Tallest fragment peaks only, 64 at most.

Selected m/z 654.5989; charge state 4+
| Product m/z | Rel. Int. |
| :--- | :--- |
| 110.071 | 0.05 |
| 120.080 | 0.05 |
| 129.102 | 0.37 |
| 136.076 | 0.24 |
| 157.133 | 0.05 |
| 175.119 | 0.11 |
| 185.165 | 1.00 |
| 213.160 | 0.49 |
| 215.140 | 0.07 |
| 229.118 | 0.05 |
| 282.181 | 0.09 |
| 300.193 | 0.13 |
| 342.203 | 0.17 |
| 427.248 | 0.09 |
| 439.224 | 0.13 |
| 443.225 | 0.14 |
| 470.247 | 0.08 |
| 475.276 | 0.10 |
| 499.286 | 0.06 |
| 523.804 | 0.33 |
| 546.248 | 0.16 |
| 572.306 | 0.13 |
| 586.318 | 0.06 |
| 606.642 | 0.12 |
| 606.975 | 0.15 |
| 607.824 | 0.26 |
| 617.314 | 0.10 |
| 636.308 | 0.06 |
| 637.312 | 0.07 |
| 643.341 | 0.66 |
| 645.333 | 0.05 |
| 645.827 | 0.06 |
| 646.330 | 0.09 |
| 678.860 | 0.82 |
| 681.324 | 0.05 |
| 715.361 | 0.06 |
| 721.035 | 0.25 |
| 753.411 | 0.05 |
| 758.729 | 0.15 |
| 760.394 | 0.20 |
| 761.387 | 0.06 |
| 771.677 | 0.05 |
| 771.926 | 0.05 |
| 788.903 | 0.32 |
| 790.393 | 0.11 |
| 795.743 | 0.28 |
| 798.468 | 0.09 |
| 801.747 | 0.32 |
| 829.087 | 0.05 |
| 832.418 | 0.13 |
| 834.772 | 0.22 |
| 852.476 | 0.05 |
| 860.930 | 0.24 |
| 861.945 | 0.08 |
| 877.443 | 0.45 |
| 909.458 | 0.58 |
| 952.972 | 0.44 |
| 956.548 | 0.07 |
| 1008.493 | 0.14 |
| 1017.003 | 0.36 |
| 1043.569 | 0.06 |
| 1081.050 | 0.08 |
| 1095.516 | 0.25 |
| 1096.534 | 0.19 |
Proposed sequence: IVEIKQSPGSGYAAAGRAEIFASHR 99%
Mods: none
Chemical formula: C115H183N35O35
Precursor mass error: +1.9 ppm
Intensity explained: 68%
Bond coverage: 19 of 24
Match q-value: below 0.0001
Source protein: Oxaloacetate decarboxylase gamma chain (Amuc_0202, B2UM97)
Residues: 121-145
Protein's organism: Akkermansia muciniphila
Residues whose order the peaks leave open: G16-A18, E19-I20, A22-H24
Assignments:
110.071 → imm H
120.080 → imm F
136.076 → imm Y
175.119 → y1
185.165 → a2
213.160 → b2
229.118 → int(VE)
342.203 → b3
470.247 → y4
499.286 → int(EIKQ)
572.306 → y10^2+
586.318 → b18^3+
606.642 → y18^3+
606.975 → y18^3+ isotope
607.824 → y11^2+
617.314 → y5
643.341 → y12^2+
678.860 → y13^2+
721.035 → y21^3+
758.729 → y22^3+
760.394 → y14^2+
788.903 → y15^2+
798.468 → b7
801.747 → y23^3+
832.418 → y16^2+
834.772 → y24^3+
860.930 → y17^2+
909.458 → y18^2+
952.972 → y19^2+
1008.493 → y20-NH3^2+
1017.003 → y20^2+
1081.050 → y21^2+
Apparently also in the isolation window: LVSMPVAEGGYGK/2 at m/z 654.34, with b3 300.193, y7 681.324, y9 877.443, y11 1095.516

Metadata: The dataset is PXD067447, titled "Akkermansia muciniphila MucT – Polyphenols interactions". Species of origin: Akkermansia muciniphila ATCC BAA-835. Sample conditions: strain: MucT (ATCC BAA-835); material: cells; medium: basal medium; treatment: vehicle control; time: 12 h. The protein sample was treated with trypsin for digestion. Instrument and fragmentation method: Orbitrap Exploris 480, HCD.